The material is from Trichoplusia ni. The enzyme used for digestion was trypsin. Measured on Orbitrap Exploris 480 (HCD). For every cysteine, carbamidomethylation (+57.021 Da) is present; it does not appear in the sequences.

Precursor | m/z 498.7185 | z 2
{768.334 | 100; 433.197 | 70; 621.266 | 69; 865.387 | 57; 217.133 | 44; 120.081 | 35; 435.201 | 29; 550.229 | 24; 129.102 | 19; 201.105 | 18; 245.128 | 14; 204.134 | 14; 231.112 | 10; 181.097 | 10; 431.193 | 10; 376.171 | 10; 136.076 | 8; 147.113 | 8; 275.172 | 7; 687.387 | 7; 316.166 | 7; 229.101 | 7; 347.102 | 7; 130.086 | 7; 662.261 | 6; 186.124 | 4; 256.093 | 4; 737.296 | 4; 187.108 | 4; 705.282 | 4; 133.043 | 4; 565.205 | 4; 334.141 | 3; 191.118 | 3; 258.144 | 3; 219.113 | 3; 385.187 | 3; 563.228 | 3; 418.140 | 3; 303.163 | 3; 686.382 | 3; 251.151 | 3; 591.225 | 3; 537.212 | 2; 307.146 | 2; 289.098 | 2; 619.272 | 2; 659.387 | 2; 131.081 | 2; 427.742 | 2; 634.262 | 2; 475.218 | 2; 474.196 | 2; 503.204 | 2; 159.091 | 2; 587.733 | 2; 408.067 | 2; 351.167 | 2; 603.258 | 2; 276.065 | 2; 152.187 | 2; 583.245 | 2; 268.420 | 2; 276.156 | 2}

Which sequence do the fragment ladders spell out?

The precursor sits at m/z 498.7185 with charge 2+, so the neutral mass is 995.422 Da.

The y ions, taken from the C-terminus, build up from water plus a proton (19.018):
y1 147.113: +128.095 = K
y2 204.134: +57.021 = G
y3 275.172: +71.038 = A
y4 435.201: +160.029 = C(+57.02)
y5 550.229: +115.028 = D
y6 621.266: +71.037 = A
y7 768.334: +147.068 = F
y8 865.387: +97.053 = P
From the last y ion to the whole peptide (MH+): 131.04 = M

b series, reading in from the N-terminus, initial value a proton (1.007):
b2 229.101: +228.094 = tentatively D + L/I, or E + V, or M + P, or N + N, order unknown
b3 376.171: +147.070 = F

Match = MPFADCAGK, mass (calc.) = 995.420 Da.

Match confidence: confident
Peak identities: 768.33 -> y7; 433.20 -> y8^2+; 621.27 -> y6; 865.39 -> y8; 217.13 -> internal PF-CO; 120.08 -> imm(F); 435.20 -> y4; 550.23 -> y5; 129.10 -> y1-H2O; 201.11 -> a2; 245.13 -> internal PF; 204.13 -> y2; 431.19 -> internal PFAD; 376.17 -> b3; 147.11 -> y1; 275.17 -> y3; 316.17 -> internal PFA; 229.10 -> b2; 347.10 -> internal ADC; 130.09 -> y1-NH3; 662.26 -> internal PFADCA; 186.12 -> y2-H2O; 187.11 -> y2-NH3; 133.04 -> imm(C(cam)); 334.14 -> internal FAD; 191.12 -> internal FA-CO; 258.14 -> y3-NH3; 219.11 -> internal FA; 418.14 -> internal ADCA; 591.23 -> internal PFADC; 289.10 -> internal CAG; 603.26 -> y6-H2O; 276.07 -> internal DC